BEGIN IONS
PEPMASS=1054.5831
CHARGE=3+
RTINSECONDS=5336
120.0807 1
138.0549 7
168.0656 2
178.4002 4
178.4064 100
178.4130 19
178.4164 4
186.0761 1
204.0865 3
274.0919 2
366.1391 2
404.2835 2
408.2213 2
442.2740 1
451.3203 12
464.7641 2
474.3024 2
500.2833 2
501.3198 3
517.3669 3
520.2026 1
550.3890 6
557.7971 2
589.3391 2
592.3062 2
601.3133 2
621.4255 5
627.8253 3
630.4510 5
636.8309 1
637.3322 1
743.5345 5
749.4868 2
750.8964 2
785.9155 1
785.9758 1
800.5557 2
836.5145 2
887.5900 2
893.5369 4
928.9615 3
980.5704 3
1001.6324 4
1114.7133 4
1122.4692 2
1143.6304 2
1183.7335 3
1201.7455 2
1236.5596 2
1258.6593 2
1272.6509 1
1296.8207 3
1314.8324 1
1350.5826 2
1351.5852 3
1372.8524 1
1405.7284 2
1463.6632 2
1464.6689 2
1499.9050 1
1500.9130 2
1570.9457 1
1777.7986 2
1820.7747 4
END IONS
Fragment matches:
451.3203,y1 +K[TMTpro]
550.3890,y2 +V
621.4255,y3 +A
749.4868,y4 +Q
836.5145,y5 +S
893.5369,y6 +G
980.5704,y7 +S
1143.6304,y8 +Y
1258.6593,y9 +D
1405.7284,y10 +F
404.2835,b1 +[TMTpro]-V
517.3669,b2 +L
630.4510,b3 +I
743.5345,b4 +L
800.5557,b5 +G
887.5900,b6 +S
1001.6324,b8 +GG
1114.7133,b9 +L
1201.7455,b10 +S
1314.8324,b11 +I
1499.9050,b13 +GQ
1570.9457,b14 +A
1183.7335,b10-18
1296.8207,b11-18
120.0807,immonium F
1500.9130,b13 M+1
Suggested sequence: [TMTpro]-VLILGSGGLSIGQAGEFDYSGSQAVK[TMTpro]
Match confidence: near certain, 99%
Modified residues: a TMTpro tag on the N-terminus and a TMTpro tag on K26; Formula: C129[13C]14H231N31[15N]4O44; Bond coverage: 22 of 25; From protein: Carbamoyl-phosphate synthase [ammonia], mitochondrial (CPS1, P31327); Location: 425-450; Precursor neutral mass: 3160.727 Da; Residues the ladder does not order: G12-Q13, G15-E16

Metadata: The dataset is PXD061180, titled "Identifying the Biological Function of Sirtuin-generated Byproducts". The sample is from Homo sapiens. Experimental condition: strain: HCT116; material: cell lysate; extract: soluble fraction after 48-58 °C heat gradient; multiplexed treatments: water control, O-acetyl-ADP-ribose, ADP-ribose, nicotinamide, NAD, AMP (1 mM each). Peptides were produced with trypsin as the protease. The instrument in this experiment was Orbitrap Fusion Lumos; ions were fragmented by HCD.